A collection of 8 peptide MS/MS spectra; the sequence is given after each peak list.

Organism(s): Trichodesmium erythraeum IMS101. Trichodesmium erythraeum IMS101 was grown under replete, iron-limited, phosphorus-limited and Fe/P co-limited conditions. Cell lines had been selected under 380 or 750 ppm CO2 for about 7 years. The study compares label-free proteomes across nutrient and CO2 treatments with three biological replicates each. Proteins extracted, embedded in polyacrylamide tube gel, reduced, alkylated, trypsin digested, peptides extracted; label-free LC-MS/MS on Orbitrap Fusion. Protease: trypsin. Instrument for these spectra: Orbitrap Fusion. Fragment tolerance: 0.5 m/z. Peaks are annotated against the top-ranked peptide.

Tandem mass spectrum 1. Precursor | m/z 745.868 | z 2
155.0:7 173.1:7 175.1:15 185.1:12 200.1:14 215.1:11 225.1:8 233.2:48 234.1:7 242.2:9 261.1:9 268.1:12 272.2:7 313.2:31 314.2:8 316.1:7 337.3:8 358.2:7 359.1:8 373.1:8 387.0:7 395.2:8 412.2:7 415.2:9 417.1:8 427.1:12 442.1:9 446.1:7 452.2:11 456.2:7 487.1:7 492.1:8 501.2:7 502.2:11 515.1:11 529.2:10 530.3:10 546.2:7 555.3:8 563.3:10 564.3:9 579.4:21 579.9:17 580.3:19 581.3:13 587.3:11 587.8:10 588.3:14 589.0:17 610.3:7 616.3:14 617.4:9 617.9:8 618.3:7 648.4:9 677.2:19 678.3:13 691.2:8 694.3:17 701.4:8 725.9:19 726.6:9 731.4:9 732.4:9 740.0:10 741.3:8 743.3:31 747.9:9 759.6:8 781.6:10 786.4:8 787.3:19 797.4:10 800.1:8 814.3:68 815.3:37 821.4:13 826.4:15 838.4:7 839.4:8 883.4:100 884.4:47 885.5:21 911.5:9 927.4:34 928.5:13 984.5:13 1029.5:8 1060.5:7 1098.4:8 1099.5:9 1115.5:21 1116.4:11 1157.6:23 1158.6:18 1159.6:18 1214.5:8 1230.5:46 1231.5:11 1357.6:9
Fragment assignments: 175.1 (y1 +R) | 395.2 (y3 +YG) | 452.2 (y4 +G) | 743.3 (y6 +YQ) | 814.3 (y7 +A) | 927.4 (y8 +I) | 1115.5 (y10 +ST) | 1230.5 (y11 +D) | 261.1 (b2 +FI) | 564.3 (b5 +DST) | 677.2 (b6 +I) | 911.5 (b8 +AY) | 358.2 (b3-H2O) | 359.1 (b3-NH3) | 446.1 (b4-NH3) | 546.2 (b5-H2O) | 233.2 (a2) | 883.4 (a8) | 815.3 (y7 iso1) | 928.5 (y8 iso1) | 1116.4 (y10 iso1) | 1231.5 (y11 iso1)
Match: FIDSTIAYQGYGR
Confidence in the match: very strong, 99%
PTMs: none | Molecular formula: C68H99N17O21 | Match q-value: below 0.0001 | From protein: Thymidylate kinase (tmk, Q115I0) | Location: 112-124 | Precursor neutral mass: 1489.721 Da

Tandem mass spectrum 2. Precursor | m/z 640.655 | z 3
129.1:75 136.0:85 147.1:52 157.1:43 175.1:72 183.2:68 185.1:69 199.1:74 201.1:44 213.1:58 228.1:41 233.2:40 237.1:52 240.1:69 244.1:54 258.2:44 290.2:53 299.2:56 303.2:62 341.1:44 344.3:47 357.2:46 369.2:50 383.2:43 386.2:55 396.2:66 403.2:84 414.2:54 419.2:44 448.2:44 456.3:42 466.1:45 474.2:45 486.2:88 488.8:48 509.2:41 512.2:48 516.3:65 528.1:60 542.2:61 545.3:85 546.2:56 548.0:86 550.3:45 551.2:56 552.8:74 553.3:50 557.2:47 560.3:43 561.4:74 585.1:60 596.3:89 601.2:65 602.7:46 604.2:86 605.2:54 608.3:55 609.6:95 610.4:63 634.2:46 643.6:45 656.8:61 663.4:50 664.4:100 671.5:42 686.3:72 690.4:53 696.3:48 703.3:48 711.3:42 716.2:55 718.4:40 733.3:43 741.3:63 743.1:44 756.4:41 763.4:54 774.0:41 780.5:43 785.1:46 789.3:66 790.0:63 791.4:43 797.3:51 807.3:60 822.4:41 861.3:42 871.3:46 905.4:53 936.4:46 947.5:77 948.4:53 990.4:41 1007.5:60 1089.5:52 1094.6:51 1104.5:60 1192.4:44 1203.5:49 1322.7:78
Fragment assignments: 147.1 (y1 +K) | 553.3 (y5) | 690.4 (y6 +H) | 947.5 (y9 +GEA) | 474.2 (y9++) | 1094.6 (y10 +F) | 548.0 (y10++) | 604.2 (y11++ +L) | 1322.7 (y12 +D) | 718.4 (y13++ +I) | 228.1 (b2 +VQ) | 357.2 (b3 +E) | 136.0 (immonium Y) | 948.4 (y9 iso1)
Match: VQEQIDLFGEAHVGYSK
Confidence in the match: strong, 90%
PTMs: none | Molecular formula: C86H130N22O28 | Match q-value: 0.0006 | From protein: Metallophosphoesterase (Tery_4150, Q10X67) | Location: 92-108 | Precursor neutral mass: 1918.943 Da

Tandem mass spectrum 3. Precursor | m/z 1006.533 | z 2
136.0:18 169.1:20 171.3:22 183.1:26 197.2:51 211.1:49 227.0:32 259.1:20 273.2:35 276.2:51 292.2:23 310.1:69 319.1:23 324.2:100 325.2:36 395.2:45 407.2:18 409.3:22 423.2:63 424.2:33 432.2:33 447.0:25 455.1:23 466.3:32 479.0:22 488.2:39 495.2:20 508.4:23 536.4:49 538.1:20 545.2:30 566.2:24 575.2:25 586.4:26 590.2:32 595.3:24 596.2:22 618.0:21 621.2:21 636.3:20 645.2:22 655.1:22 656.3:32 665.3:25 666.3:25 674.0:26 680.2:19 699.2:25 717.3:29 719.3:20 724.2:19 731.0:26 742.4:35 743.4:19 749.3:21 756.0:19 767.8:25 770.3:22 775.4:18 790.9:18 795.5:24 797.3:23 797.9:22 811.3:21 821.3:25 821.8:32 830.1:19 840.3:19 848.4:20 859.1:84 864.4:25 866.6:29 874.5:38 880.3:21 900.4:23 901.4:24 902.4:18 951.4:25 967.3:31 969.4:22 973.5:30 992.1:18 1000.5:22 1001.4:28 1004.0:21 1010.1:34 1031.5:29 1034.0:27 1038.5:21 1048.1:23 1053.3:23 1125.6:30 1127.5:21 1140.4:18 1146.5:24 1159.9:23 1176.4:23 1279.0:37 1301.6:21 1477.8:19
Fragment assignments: 319.1 (y3 +ATK) | 432.2 (y4 +L) | 595.3 (y5 +Y) | 666.3 (y6 +A) | 795.5 (y14++) | 197.2 (b2 +VP) | 310.1 (b3 +L) | 423.2 (b4 +L) | 536.4 (b5 +I) | 665.3 (b6 +E) | 292.2 (b3-H2O) | 169.1 (a2) | 395.2 (a4) | 508.4 (a5) | 1127.5 (b10-H2O or y10-H2O) | 136.0 (immonium Y)
Match: VPLLIETTDYNSAYLATK
Confidence in the match: strong, 90%
PTMs: none | Molecular formula: C92H146N20O30 | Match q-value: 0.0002 | From protein: Riboflavin biosynthesis protein RibBA (ribBA, Q10WC5) | Location: 384-401 | Precursor neutral mass: 2011.051 Da

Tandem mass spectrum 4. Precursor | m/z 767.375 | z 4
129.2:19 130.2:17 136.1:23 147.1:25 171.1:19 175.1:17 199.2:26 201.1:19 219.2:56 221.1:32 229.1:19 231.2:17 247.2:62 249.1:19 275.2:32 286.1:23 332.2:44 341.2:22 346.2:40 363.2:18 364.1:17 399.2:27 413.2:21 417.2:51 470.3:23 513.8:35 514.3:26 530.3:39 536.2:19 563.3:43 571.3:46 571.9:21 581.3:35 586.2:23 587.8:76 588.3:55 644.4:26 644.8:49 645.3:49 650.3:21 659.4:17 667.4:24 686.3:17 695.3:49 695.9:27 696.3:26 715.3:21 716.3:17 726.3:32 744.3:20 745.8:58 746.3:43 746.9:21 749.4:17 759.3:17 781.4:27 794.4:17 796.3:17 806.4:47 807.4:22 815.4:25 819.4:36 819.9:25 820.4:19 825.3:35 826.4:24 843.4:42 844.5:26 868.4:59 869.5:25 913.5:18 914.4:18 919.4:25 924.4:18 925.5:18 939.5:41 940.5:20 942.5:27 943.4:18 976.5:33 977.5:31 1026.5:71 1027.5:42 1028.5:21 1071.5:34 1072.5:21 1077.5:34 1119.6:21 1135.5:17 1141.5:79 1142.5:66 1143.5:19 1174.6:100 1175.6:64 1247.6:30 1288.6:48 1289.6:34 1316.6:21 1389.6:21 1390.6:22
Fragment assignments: 147.1 (y1 +K) | 275.2 (y3 +GA) | 346.2 (y4 +A) | 417.2 (y5 +A) | 530.3 (y6 +L) | 667.4 (y7 +H) | 781.4 (y8 +N) | 868.4 (y9 +S) | 939.5 (y10 +A) | 470.3 (y10++) | 1026.5 (y11 +S) | 513.8 (y11++) | 1141.5 (y12 +D) | 571.3 (y12++) | 1288.6 (y13 +F) | 644.8 (y13++) | 1389.6 (y14 +T) | 695.3 (y14++) | 745.8 (y15++ +T) | 819.4 (y16++ +F) | 581.3 (b5) | 744.3 (b6 +Y) | 843.4 (b7 +V) | 942.5 (b8 +V) | 1071.5 (b9 +E) | 536.2 (b9++) | 1316.6 (b12 +STG) | 715.3 (b13++ +L) | 201.1 (y2-NH3) | 399.2 (y5-H2O) | 650.3 (y7-NH3) | 563.3 (b5-H2O) | 726.3 (b6-H2O) | 924.4 (b8-H2O) | 815.4 (a7) | 914.4 (a8) | 136.1 (immonium Y) | 844.5 (b7 iso1) | 869.5 (y9 iso1) | 940.5 (y10 iso1) | 943.4 (b8 iso1) | 1027.5 (y11 iso1) | 1072.5 (b9 iso1) | 1142.5 (y12 iso1) | 1289.6 (y13 iso1) | 1390.6 (y14 iso1)
Match: EKDAHYVVESTGLFTTFDSASNHLAAGAK
Confidence in the match: very strong, 99%
PTMs: none | Molecular formula: C135H204N36O46 | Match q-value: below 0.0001 | From protein: Glyceraldehyde-3-phosphate dehydrogenase (Tery_2881, Q110M1) | Location: 88-116 | Precursor neutral mass: 3065.471 Da

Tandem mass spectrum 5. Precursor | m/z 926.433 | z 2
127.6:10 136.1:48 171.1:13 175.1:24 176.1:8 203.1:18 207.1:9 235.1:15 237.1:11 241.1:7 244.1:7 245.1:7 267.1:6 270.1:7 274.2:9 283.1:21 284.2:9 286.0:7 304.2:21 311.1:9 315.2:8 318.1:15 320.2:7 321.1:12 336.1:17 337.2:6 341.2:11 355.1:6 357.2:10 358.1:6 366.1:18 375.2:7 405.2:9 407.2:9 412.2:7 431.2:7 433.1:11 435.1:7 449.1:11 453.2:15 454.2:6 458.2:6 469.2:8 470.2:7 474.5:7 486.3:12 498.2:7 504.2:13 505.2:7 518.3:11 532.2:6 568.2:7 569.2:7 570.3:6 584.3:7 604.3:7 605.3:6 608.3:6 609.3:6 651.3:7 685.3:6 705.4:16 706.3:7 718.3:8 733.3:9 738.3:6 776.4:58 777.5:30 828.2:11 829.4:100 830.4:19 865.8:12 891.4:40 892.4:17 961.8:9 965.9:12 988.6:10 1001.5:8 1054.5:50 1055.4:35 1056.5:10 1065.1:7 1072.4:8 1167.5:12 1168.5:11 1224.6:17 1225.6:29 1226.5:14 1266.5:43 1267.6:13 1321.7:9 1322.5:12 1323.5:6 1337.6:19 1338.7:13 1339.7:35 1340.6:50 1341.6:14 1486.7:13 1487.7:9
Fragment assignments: 274.2 (y2 +VR) | 375.2 (y3 +T) | 604.3 (y5 +TQ) | 705.4 (y6 +T) | 776.4 (y7 +A) | 891.4 (y8 +D) | 1054.5 (y9 +Y) | 1167.5 (y10 +L) | 584.3 (y10++) | 1224.6 (y11 +G) | 1339.7 (y12 +D) | 1486.7 (y13 +F) | 203.1 (b2 +AM) | 366.1 (b3 +Y) | 685.3 (b6 +FDG) | 357.2 (y3-H2O) | 486.3 (y4-NH3) | 1321.7 (y12-H2O) | 175.1 (y1 or a2) | 136.1 (immonium Y) | 706.3 (y6 iso1) | 777.5 (y7 iso1) | 892.4 (y8 iso1) | 1055.4 (y9 iso1) | 1487.7 (y13 iso1)
Match: AMYFDGLYDATTQTVR
Confidence in the match: very strong, 99%
PTMs: none | Molecular formula: C82H122N20O27S | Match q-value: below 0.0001 | From protein: Photosystem antenna protein-like (Tery_1667, Q114Y6) | Location: 160-175 | Precursor neutral mass: 1850.851 Da

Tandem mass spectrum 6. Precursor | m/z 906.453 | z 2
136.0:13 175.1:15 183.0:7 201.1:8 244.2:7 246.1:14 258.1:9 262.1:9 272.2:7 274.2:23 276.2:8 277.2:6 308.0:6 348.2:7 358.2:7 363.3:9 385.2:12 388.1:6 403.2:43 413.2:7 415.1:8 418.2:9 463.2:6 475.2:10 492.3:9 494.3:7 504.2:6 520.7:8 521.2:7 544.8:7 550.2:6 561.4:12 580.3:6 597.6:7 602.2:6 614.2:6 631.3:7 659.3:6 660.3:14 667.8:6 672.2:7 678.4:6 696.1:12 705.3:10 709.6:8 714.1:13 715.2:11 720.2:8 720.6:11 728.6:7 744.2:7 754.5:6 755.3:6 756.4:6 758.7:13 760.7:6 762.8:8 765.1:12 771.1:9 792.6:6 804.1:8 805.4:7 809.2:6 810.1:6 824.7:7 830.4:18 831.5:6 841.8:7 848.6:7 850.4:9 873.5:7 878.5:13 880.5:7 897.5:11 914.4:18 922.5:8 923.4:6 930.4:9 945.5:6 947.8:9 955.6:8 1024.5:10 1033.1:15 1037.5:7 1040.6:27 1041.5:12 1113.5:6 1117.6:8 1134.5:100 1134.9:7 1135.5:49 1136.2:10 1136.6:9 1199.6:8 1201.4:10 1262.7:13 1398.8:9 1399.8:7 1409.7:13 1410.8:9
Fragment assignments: 175.1 (y1 +R) | 262.1 (y2 +S) | 504.2 (y4 +IE) | 561.4 (y5 +G) | 922.5 (y8 +YVV) | 1037.5 (y9 +D) | 1134.5 (y10 +P) | 1262.7 (y11 +K) | 1409.7 (y12 +F) | 705.3 (y12++) | 274.2 (b2 +C[Carbamidomethyl]L) | 403.2 (b3 +E) | 550.2 (b4 +F) | 678.4 (b5 +K) | 244.2 (y2-H2O) | 1117.6 (y10-NH3) | 385.2 (b3-H2O) | 873.5 (b7-NH3) | 246.1 (a2) | 660.3 (y6 or b5-H2O) | 897.5 (prec-H2O++) | 136.0 (immonium Y) | 1410.8 (y12 iso1)
Match: C[Carbamidomethyl]LEFKPDYVVGIESR
Confidence in the match: very strong, 99%
PTMs: carbamidomethylation on C1 | Molecular formula: C81H126N20O25S | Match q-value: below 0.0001 | From protein: Adenine phosphoribosyltransferase (apt, Q119D0) | Location: 44-58 | Precursor neutral mass: 1810.891 Da

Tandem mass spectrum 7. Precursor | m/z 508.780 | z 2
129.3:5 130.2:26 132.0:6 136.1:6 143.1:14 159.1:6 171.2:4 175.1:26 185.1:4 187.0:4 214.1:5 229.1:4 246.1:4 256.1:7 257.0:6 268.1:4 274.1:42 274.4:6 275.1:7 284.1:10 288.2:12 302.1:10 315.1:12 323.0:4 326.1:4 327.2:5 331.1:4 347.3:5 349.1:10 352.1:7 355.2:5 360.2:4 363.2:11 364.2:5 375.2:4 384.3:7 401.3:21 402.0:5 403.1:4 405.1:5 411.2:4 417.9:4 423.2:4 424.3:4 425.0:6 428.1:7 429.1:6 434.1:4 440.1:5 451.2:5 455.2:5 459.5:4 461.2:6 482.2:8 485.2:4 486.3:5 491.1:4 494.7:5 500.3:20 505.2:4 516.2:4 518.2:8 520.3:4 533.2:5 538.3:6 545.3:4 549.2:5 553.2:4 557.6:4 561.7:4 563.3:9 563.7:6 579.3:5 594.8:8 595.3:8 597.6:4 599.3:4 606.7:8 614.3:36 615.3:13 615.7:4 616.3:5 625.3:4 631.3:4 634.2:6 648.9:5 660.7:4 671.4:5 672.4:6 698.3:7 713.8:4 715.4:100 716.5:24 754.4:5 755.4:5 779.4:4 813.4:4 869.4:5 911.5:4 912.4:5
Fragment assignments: 175.1 (y1 +R) | 288.2 (y2 +L) | 401.3 (y3 +L) | 614.3 (y5 +NV) | 715.4 (y6 +T) | 302.1 (b2 +DW) | 384.3 (y3-NH3) | 284.1 (b2-H2O) | 599.3 (b5-NH3) | 274.1 (a2) | 375.2 (a3) | 159.1 (immonium W) | 615.3 (y5 iso1) | 716.5 (y6 iso1)
Match: DWTNVLLR
Confidence in the match: very strong, 99%
PTMs: none | Molecular formula: C46H73N13O13 | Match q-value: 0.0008 | From protein: Glycosyltransferase, MGT family (Tery_2111, Q113H7) | Location: 89-96 | Precursor neutral mass: 1015.545 Da

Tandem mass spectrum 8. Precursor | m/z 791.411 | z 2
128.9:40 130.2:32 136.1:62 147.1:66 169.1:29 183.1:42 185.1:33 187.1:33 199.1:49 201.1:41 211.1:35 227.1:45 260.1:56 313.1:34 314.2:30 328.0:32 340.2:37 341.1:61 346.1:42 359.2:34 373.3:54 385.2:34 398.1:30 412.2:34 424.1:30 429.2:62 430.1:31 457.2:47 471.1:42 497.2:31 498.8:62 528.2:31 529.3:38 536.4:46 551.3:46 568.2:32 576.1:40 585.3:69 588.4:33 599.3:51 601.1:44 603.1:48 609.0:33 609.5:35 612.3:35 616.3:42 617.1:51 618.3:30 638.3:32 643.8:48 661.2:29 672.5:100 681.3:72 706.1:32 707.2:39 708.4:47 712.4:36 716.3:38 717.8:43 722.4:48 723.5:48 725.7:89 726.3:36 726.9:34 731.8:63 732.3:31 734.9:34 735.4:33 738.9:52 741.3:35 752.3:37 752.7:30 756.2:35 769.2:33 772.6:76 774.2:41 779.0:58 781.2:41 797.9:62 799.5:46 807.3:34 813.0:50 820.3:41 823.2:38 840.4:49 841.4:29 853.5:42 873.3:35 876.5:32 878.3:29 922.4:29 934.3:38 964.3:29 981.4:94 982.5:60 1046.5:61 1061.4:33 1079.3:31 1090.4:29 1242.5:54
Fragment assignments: 147.1 (y1 +K) | 260.1 (y2 +L) | 373.3 (y3 +L) | 536.4 (y4 +Y) | 752.3 (y6 +SE) | 853.5 (y7 +T) | 981.4 (y8 +Q) | 1242.5 (y10 +NF) | 211.1 (b2 +LP) | 340.2 (b3 +E) | 1046.5 (b9) | 964.3 (y8-NH3) | 183.1 (a2) | 136.1 (immonium Y) | 982.5 (y8 iso1)
Match: LPENFQTSEYLLK
Confidence in the match: very strong, 99%
PTMs: none | Molecular formula: C73H112N16O23 | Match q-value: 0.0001 | From protein: Acetyl-coenzyme A carboxylase carboxyl transferase subunit beta (accD, Q111F1) | Location: 247-259 | Precursor neutral mass: 1580.807 Da